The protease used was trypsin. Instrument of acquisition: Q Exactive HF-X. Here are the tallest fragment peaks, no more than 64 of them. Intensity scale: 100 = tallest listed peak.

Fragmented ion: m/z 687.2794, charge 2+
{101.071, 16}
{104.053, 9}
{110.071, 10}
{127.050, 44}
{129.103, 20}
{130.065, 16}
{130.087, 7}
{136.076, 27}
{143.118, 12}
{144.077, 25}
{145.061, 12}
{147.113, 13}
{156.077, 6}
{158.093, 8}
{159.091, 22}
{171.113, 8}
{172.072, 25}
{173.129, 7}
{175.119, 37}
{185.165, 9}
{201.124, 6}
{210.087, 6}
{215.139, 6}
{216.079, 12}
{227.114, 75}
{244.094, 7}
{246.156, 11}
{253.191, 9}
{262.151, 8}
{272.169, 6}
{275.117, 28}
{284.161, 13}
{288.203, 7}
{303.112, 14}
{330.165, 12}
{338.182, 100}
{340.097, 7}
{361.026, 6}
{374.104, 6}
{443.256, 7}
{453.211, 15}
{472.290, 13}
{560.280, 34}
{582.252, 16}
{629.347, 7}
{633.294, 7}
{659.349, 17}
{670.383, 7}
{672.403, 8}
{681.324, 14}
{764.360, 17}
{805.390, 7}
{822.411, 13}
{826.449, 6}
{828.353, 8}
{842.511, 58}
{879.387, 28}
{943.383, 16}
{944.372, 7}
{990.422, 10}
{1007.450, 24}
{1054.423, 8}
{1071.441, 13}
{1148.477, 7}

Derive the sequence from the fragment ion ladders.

The precursor ion (m/z 687.2794, charge 2+) has a neutral mass of 1372.544 Da.

y series, C-terminal residue first, counted from water plus a proton (19.018):
y1 175.119: +156.101 = R
y2 338.182: +163.063 = Y
y3 453.211: +115.029 = D
y4 582.252: +129.041 = E
y5 681.324: +99.072 = V
y6 828.353: +147.029 = M(+15.99)
y7 943.383: +115.030 = D
y8 1071.441: +128.058 = Q
MH+ exceeds the last y ion by 302.11, corresponding to a stretch that the mass alone does not identify

b series | from N-terminus | start H+ (1.007):
b1 172.072: +171.065 = N with the terminal +57.02
b2 303.112: +131.040 = M

Record: peptide [+57.0215]-NMQDM[+15.9949]VEDYR, matched; mass 1372.539 Da, calculated.

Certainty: probable, 90%
Assigned peaks: {"imm. Q": 101.071, "imm. M": 104.053, "imm. Y": 136.076, "a1": 144.077, "y1-NH3": 158.093, "b1": 172.072, "y1": 175.119, "a2": 275.117, "b2": 303.112, "y2": 338.182, "y3": 453.211, "y4": 582.252, "y5": 681.324, "y6-CH4SO": 764.360, "y6": 828.353, "y7-CH4SO": 879.387, "y7": 943.383, "y8-CH4SO": 1007.450, "y8-NH3": 1054.423, "y8": 1071.441}